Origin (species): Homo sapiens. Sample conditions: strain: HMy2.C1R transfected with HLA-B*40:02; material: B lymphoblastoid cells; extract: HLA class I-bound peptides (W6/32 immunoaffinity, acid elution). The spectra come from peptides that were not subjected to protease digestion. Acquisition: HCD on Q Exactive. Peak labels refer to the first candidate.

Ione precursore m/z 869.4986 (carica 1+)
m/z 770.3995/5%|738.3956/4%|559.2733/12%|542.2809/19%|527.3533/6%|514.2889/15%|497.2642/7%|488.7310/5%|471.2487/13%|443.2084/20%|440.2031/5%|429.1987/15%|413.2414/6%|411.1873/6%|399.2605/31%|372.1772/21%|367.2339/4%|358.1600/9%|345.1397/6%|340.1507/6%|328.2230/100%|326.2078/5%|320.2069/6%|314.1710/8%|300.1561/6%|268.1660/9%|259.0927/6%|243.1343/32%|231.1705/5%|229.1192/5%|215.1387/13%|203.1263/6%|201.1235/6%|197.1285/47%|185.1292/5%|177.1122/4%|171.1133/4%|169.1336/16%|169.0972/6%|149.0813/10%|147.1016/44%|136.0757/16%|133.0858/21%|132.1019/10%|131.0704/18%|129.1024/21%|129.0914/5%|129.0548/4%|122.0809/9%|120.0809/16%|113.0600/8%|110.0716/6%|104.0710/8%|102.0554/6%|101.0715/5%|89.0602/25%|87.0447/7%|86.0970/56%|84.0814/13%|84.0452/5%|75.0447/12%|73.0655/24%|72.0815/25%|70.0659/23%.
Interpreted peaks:
132.1019  y1
231.1705  y2
328.2230  y3
399.2605  y4
243.1343  b2
372.1772  b3
471.2487  b4
542.2809  b5
215.1387  a2
514.2889  a5
268.1660  internal VAP
300.1561  internal EVA
340.1507  internal EEV-H2O
358.1600  internal EEV
367.2339  internal VAPV
429.1987  internal EEVA
70.0659  imm P
72.0815  imm V
84.0452  imm E-H2O
86.0970  imm L/I
102.0554  imm E
Hits:
- LEEVAPVL, 99%
Mods: none
Molecular formula: C40H68N8O13
Calculated monoisotopic mass: 868.4906 Da
Error: +0.9 ppm
Cleavages seen: 6 of 7
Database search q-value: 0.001
Source protein: Ninein (NIN, Q8N4C6)
Position in protein: 42-49
Precursor neutral mass: 868.491 Da
Order not shown by the fragments: L1-E2